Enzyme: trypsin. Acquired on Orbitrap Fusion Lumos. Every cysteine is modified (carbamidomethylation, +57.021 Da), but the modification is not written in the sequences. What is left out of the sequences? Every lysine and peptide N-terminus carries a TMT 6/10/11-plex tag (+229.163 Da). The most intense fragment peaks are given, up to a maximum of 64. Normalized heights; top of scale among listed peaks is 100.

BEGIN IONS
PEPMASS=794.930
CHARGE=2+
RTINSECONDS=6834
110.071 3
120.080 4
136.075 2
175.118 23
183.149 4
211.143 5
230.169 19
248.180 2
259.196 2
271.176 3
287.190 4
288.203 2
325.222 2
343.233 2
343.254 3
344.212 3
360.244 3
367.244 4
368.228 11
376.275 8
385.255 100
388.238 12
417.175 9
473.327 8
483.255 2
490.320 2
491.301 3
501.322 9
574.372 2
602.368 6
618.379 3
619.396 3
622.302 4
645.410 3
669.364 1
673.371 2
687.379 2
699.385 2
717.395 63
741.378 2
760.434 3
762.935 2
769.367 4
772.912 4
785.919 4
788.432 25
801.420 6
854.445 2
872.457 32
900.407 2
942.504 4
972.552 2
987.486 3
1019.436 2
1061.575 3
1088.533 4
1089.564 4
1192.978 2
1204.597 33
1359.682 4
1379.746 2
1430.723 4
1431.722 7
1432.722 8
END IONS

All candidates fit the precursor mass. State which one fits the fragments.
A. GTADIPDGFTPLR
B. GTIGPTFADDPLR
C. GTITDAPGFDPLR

GTITDAPGFDPLR, listed as C. The b and y ion matches total 7 for A, 9 for B and 16 for C.

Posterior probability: 99%
Interpreted peaks: 120.080 -> immonium F, 175.118 -> y1, 183.149 -> int. PL-CO, 211.143 -> int. PL, 230.169 -> cleaved tag, 259.196 -> a1, 271.176 -> y2-NH3, 287.190 -> b1, 288.203 -> y2, 360.244 -> a2, 367.244 -> y3-H2O, 368.228 -> y3-NH3, 385.255 -> y3, 388.238 -> b2, 417.175 -> int. PGFD, 473.327 -> a3, 483.255 -> y4-NH3, 501.322 -> b3, 574.372 -> a4, 602.368 -> b4, 699.385 -> b5-H2O, 717.395 -> b5, 760.434 -> a6, 785.919 -> p-H2O^2, 788.432 -> b6, 801.420 -> y7, 854.445 -> y8-H2O, 872.457 -> y8, 942.504 -> b8, 987.486 -> y9, 1061.575 -> a9, 1088.533 -> y10, 1089.564 -> b9, 1204.597 -> b10
Probable co-eluting peptide: DNYFMTQNECYEAAIQR, charge 3, m/z 794.69; its peaks: 622.302 -> b3, 687.379 -> y6, 769.367 -> b4, 900.407 -> b5